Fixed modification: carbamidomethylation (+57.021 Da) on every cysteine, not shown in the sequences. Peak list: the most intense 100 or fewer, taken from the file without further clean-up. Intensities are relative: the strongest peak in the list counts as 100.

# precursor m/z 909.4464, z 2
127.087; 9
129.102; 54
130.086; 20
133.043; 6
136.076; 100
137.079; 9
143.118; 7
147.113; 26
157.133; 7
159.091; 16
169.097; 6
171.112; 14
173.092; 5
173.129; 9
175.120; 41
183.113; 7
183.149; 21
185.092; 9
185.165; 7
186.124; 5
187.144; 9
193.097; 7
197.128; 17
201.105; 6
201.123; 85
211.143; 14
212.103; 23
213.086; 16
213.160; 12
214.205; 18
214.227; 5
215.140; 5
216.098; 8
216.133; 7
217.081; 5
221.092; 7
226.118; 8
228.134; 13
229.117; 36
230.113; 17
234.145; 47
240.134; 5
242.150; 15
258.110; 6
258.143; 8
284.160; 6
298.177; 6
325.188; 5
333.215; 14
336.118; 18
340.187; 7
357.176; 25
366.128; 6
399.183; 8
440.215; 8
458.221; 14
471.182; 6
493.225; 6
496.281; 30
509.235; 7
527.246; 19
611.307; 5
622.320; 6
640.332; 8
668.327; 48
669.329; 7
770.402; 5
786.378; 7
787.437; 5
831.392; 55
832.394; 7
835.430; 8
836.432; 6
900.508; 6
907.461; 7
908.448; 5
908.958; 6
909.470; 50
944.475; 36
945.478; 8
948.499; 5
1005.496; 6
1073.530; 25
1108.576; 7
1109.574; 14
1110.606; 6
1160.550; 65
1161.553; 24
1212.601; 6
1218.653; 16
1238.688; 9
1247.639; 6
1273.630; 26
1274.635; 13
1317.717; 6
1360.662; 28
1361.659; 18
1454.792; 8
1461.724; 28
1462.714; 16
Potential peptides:
  DLQTSLSELYGDYVSK 0.99
Monoisotopic mass: 1816.8731 Da
Explained intensity: 64%
Precursor neutral mass: 1816.878 Da
Residues whose order the peaks leave open: D1-L2
Fragment annotation: 129.102 is y1-H2O | 130.086 is y1-NH3 | 136.076 is imm(Y) | 137.079 is imm(Y) isotope | 147.113 is y1 | 193.097 is internal YG-CO | 201.123 is a2 | 212.103 is internal QT-H2O | 216.133 is y2-H2O | 217.081 is internal SE | 221.092 is internal YG | 229.117 is b2 | 230.113 is internal QT | 234.145 is y2 | 242.150 is internal LQ | 333.215 is y3 | 336.118 is internal YGD | 357.176 is b3 | 440.215 is b4-H2O | 458.221 is b4 | 496.281 is y4 | 527.246 is b5-H2O | 611.307 is y5 | 640.332 is b6-H2O | 668.327 is y6 | 669.329 is y6 isotope | 786.378 is y14-H2O++ | 831.392 is y7 | 832.394 is y7 isotope | 944.475 is y8 | 945.478 is y8 isotope | 1073.530 is y9 | 1160.550 is y10 | 1161.553 is y10 isotope | 1273.630 is y11 | 1274.635 is y11 isotope | 1360.662 is y12 | 1361.659 is y12 isotope | 1461.724 is y13 | 1462.714 is y13 isotope

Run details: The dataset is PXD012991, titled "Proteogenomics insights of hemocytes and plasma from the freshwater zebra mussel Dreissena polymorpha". The biological material was derived from Dreissena polymorpha. Protein digestion was performed with trypsin. MS/MS acquired on Q Exactive.